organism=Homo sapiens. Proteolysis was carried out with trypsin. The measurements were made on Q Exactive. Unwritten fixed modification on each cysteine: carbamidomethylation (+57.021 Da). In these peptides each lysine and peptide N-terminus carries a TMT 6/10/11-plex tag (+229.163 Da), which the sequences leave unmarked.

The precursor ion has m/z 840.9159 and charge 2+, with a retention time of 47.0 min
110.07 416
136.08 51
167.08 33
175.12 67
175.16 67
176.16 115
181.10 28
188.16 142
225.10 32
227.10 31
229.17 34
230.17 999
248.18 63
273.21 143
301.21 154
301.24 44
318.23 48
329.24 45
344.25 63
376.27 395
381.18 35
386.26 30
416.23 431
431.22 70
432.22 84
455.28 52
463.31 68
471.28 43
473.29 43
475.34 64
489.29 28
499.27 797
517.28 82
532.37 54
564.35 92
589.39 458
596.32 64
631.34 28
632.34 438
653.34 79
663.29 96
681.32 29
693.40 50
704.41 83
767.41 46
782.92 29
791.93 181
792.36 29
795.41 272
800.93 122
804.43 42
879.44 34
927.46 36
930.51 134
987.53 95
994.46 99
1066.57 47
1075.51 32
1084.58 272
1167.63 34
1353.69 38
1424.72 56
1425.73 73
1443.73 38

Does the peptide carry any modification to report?
Yep: phosphorylation on T3.

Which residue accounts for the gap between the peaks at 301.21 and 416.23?
The residue matching the gap of 115.02 is aspartate (D), residue mass 115.03.

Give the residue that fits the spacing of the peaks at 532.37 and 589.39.
A gap of 57.02 fits glycine (G), residue mass 57.02.

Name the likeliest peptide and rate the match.
ADT[Phospho]PGPEDGGVK
Confidence in the match: 99%
Lower-ranked matches: -

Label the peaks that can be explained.
230.17 -> whole tag, 499.27 -> b3-H3PO4, 589.39 -> y4, 416.23 -> b2, 376.27 -> y1, 1084.58 -> y9, 791.93 -> prec-H3PO4(2+), 301.21 -> b1, 273.21 -> a1, 930.51 -> y7, 994.46 -> b8-H3PO4, 987.53 -> y8, 704.41 -> y5, 653.34 -> b5-H3PO4, 475.34 -> y2, 596.32 -> b4-H3PO4, 532.37 -> y3, 1066.57 -> y9-H2O, 381.18 -> internal PGPE, 879.44 -> b7-H3PO4, 1167.63 -> y10-H3PO4, 227.10 -> internal PE